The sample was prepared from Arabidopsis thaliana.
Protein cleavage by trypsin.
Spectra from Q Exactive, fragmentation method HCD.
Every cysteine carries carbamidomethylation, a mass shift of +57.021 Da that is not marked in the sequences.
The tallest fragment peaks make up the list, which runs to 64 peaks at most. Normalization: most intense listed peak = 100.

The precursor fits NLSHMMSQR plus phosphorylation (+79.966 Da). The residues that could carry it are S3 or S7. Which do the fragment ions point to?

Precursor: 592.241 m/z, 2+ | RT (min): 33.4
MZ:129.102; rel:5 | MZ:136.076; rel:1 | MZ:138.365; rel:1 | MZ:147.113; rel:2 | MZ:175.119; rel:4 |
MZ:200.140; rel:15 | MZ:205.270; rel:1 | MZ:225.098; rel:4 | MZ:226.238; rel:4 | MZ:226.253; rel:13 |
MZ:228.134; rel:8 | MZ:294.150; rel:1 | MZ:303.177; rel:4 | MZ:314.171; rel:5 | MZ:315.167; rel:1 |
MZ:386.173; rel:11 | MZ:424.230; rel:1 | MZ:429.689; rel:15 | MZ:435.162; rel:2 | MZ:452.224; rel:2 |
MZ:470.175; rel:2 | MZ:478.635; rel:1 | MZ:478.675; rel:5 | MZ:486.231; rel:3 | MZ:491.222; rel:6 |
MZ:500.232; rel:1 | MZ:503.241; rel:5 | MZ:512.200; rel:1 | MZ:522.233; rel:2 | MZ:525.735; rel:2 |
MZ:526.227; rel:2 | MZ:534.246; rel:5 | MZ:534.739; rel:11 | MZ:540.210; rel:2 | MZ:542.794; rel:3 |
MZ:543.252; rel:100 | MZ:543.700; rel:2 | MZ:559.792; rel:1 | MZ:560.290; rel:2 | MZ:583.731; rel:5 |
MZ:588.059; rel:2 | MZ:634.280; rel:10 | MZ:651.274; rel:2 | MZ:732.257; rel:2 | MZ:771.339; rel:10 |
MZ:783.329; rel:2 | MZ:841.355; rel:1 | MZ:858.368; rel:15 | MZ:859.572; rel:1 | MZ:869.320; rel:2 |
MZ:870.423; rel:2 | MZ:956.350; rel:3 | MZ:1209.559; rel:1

The peptide is NLSHMMS[+79.9663]QR, with the modification on S7. y6++ at 435.162, b4 at 452.224 and y6 at 869.320 will fit S7 but will not fit S3.

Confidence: 99%
Identified fragments:
mz,ion
175.12,y1
200.14,a2
225.10,int(SH)
228.13,b2
303.18,y2
315.17,b3
386.17,y6-H3PO4++
424.23,a4
429.69,y7-H3PO4++
435.16,y6++
452.22,b4
470.18,y3
478.68,y7++
486.23,y8-H3PO4++
503.24,y4-H3PO4
543.25,p-H3PO4++
583.73,p-NH3++
634.28,y5-H3PO4
732.26,y5
771.34,y6-H3PO4
783.33,b7-H3PO4
858.37,y7-H3PO4
869.32,y6
956.35,y7